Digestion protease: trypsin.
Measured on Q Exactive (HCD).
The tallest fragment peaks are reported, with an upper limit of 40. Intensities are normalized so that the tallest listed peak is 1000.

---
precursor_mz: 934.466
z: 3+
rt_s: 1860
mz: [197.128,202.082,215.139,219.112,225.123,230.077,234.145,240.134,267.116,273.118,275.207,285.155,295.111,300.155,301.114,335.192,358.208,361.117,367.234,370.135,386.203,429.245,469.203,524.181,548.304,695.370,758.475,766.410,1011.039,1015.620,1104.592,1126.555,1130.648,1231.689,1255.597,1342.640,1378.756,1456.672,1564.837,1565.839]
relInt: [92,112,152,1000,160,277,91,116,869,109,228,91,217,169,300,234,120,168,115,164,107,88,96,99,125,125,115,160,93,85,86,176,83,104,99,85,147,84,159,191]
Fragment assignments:
267.116,a2
273.118,internal SGAG
275.207,y2
295.111,b2
301.114,internal NDA
361.117,internal MND
524.181,b4
758.475,y6
1011.039,y18^2
1015.620,y8
1130.648,y9
1231.689,y10
1378.756,y11
1564.837,y12
1565.839,y12+i
Sequence: YMNDASVASGAGIWFTDEKLEQIKK
Estimated probability: 0.90
Modifications: none | Chemical formula: C125H193N31O40S | Calculated monoisotopic mass: 2800.3742 Da | Bond coverage: 10 of 24 | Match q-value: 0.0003
Another precursor seems to contribute: ELGLNSETC[Carbamidomethyl]VAFNVTSK/2 at m/z 934.96, with y2 234.145, b3 300.155, y3 335.192, y5 548.304, y6 695.370, y7 766.410, y10 1126.555, y11 1255.597, y13 1456.672